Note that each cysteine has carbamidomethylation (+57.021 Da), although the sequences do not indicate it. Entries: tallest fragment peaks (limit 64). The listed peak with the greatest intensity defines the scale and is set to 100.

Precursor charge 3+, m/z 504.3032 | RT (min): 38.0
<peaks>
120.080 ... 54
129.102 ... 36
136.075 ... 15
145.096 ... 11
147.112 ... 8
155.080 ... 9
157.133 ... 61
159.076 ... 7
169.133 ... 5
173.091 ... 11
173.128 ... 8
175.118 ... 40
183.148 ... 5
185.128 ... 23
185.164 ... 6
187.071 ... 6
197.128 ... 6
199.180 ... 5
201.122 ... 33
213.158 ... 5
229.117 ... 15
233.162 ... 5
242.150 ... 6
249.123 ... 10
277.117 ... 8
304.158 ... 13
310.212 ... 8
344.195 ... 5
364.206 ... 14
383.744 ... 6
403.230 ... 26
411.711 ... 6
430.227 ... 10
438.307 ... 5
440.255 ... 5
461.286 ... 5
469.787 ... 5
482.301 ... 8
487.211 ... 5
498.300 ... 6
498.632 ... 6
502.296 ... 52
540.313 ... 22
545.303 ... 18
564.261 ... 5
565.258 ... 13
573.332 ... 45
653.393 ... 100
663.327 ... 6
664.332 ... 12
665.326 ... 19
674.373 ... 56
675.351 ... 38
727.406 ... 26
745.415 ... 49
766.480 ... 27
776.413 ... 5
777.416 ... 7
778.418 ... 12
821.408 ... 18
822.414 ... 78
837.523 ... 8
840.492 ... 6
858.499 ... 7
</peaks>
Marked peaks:
mz,ion
145.096,internal AT-CO
155.080,internal AT-H2O
157.133,internal IA-CO
169.133,internal PV-CO
173.091,internal AT
175.118,y(1)
185.128,internal IA
185.164,internal VL-CO
197.128,internal PV
201.122,internal VE-CO
213.158,internal VL
229.117,internal VE
304.158,y(2)
310.212,internal PVL
344.195,b(4)
364.206,y(7)-H2O 2+
383.744,b(8) 2+
403.230,y(3)
438.307,internal KPVL
469.787,b(10) 2+
498.300,precursor-H2O 3+
498.632,precursor-NH3 3+
502.296,y(4)
540.313,b(6)
573.332,y(5)
653.393,b(7)
674.373,y(6)
727.406,y(7)-H2O
745.415,y(7)
766.480,b(8)
837.523,b(9)
840.492,y(8)-H2O
858.499,y(8)
Top candidate: SGAKPVLIATAVVER, probability 0.99
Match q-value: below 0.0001; Source protein: ATP-dependent RNA helicase glh-3 (glh-3, O01836); Location: 611-625; Stretches of unproven order: S1-K4, P5-V6

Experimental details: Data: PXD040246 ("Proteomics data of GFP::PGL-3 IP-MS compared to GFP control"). organism=Caenorhabditis elegans. enzyme=trypsin. Spectra were recorded on Orbitrap Exploris 480 using HCD fragmentation.